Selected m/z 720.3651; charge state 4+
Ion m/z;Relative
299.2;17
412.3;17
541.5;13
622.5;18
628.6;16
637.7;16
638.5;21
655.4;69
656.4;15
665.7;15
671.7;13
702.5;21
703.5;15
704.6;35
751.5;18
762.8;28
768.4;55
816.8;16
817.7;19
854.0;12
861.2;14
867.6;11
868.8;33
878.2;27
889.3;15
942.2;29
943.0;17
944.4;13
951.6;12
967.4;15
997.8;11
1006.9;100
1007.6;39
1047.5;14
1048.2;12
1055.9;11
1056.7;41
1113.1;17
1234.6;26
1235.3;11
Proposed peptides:
* IGMISEIVHLEETATEEEVLNELNR[Label:13C(6)15N(4)] 90%
Mods: a heavy SILAC label on R25 | Monoisotopic mass: 2877.4305 Da | Mass error: +0.3 ppm | Intensity explained: 47% | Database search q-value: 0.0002 | From protein: Bifunctional protein FolD (folD, A6QFS2) | Residues: 60-84 | Neutral mass: 2877.431 Da
Matched peaks:
299.2: y2
412.3: y3
541.5: y4
655.4: y5
656.4: y5 M+1
751.5: y6-17
762.8: b14^2
768.4: y6
867.6: y7
868.8: b16-18^2
942.2: b17^2
997.8: b18-18^2
1006.9: b18^2
1055.9: b19^2

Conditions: The sample analysed here came from Staphylococcus aureus subsp. aureus str. Newman. The study examines how a T-box riboswitch and RNase III/RNase J-mediated RNA decay control the methionine biosynthesis operon metICFE-mdh in Staphylococcus aureus. For proteomics, bacteria grown in chemically defined medium without methionine were given methionine and sampled over time, both for label-free protein quantification and for protein half-life determination by a SILAC-style heavy/light arginine and lysine medium switch. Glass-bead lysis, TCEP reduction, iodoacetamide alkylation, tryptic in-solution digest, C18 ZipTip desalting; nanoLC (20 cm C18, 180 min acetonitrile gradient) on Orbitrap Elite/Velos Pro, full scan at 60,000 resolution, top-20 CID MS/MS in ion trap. Proteins were subjected to digestion with trypsin. Dissociation method: CID. MS2 resolution: low (0.5 m/z tolerance).